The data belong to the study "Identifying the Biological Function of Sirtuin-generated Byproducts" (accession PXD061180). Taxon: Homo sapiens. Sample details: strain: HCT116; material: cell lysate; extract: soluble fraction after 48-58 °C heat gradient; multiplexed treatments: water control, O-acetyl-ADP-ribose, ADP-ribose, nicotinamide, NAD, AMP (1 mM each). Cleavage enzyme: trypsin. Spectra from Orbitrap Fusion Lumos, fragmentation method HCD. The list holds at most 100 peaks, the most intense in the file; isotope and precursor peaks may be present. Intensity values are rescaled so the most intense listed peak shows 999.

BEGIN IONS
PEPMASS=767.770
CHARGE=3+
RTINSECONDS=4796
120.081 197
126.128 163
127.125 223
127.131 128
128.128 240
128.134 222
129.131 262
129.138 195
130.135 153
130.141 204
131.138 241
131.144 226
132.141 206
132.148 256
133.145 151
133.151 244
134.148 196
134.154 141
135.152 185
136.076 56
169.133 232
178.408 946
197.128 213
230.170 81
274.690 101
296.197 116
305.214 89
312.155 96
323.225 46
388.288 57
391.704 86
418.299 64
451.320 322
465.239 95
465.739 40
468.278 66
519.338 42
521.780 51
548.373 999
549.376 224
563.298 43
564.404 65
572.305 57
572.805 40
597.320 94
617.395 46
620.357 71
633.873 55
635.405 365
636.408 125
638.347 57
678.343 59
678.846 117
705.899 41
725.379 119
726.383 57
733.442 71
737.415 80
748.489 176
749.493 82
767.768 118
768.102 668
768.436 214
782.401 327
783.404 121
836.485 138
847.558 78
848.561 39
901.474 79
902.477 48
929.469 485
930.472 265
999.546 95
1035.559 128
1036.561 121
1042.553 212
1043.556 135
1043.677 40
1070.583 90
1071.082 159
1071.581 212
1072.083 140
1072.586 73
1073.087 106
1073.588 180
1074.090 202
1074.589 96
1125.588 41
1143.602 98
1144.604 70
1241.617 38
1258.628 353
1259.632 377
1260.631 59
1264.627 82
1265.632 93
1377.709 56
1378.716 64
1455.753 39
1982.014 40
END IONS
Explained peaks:
- immonium F, 120.081
- tag reporter, 126.128
- tag reporter, 127.125
- tag reporter, 127.131
- tag reporter, 128.128
- tag reporter, 128.134
- tag reporter, 129.131
- tag reporter, 129.138
- tag reporter, 130.135
- tag reporter, 130.141
- tag reporter, 131.138
- tag reporter, 131.144
- tag reporter, 132.141
- tag reporter, 132.148
- tag reporter, 133.145
- tag reporter, 133.151
- tag reporter, 134.148
- tag reporter, 134.154
- tag reporter, 135.152
- immonium Y, 136.076
- int PV-CO, 169.133
- int PV, 197.128
- y2 2+, 274.690
- int PVV, 296.197
- intact tag, 305.214
- int DPV, 312.155
- y1, 451.320
- b1, 468.278
- y2, 548.373
- y2 isotope, 549.376
- b2, 597.320
- y3-H2O, 617.395
- y3, 635.405
- y3 isotope, 636.408
- b3, 725.379
- b3 isotope, 726.383
- y4, 748.489
- y4 isotope, 749.493
- prec 3+, 767.768
- b4, 782.401
- b4 isotope, 783.404
- y5, 847.558
- y5 isotope, 848.561
- a5, 901.474
- a5 isotope, 902.477
- b5, 929.469
- b5 isotope, 930.472
- b6, 1042.553
- b6 isotope, 1043.556
- y7, 1043.677
- b7-H2O, 1125.588
- b7, 1143.602
- b7 isotope, 1144.604
- b8, 1258.628
- b8 isotope, 1259.632
- b8 2nd isotope, 1260.631
Rank 1: [+304.2071]-YEQGFITDPVVLSPK[+304.2071]
Confidence: 99%
Mods: a TMTpro tag on the N-terminus and a TMTpro tag on K15; Chemical formula: C95[13C]14H171N19[15N]4O30; Matched intensity: 66%; Backbone bonds with an ion: 13 of 14; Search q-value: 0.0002; Protein: Inosine-5'-monophosphate dehydrogenase 2 (IMPDH2, P12268); Residues: 110-124; Protein's organism: Homo sapiens; Neutral mass: 2300.288 Da